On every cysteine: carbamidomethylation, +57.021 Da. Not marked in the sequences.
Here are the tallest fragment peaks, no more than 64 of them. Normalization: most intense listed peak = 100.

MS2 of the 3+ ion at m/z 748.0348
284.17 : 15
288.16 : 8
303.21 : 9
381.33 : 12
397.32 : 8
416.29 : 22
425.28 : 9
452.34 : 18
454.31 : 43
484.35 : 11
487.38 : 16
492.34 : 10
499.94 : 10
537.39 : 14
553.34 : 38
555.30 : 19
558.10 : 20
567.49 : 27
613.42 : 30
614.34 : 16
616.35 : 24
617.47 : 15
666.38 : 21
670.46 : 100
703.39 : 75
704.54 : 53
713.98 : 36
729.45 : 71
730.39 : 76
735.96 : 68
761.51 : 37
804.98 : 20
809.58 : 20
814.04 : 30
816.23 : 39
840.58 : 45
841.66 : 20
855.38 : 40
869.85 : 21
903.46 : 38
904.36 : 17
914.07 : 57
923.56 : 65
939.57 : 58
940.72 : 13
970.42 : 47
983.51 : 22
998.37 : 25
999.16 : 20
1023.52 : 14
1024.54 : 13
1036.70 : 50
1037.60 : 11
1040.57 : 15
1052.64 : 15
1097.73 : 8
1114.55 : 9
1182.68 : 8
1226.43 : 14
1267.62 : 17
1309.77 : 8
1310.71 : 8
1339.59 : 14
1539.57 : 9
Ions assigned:
mz,ion
303.21,y2+ +QR
416.29,y3+ +L
487.38,y4+ +A
616.35,y5+ +E
703.39,y6+ +S
903.46,y8+ +SL
452.34,y8++
855.38,b7+
983.51,b8+ +Q
492.34,b8++
1226.43,b10+ +DQ
1339.59,b11+ +L
670.46,b11++
713.98,b12++ +S
814.04,b14++ +LS
914.07,b16++ +EA
970.42,b17++ +L
499.94,y9-H2O++
761.51,b13-H2O++
804.98,b14-H2O++
904.36,y8+ isotope
Best match: CRGQQ[Ammonia-loss]EIQDQLSLSEALQR, 0.30 or CRGQ[Ammonia-loss]QEIQDQLSLSEALQR, 0.30 or CRGQQEIQ[Ammonia-loss]DQLSLSEALQR, 0.05
Localization is not certain.
Observed mass: 2241.083 Da

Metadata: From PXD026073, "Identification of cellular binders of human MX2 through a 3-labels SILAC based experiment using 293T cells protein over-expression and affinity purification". Sample: Homo sapiens. Sample conditions: strain: 293T; material: cell lysate; extract: streptavidin affinity purification. The peptides result from digestion with trypsin. The peptides were measured on LTQ Orbitrap Velos. Fragment m/z values are accurate only to about 0.5.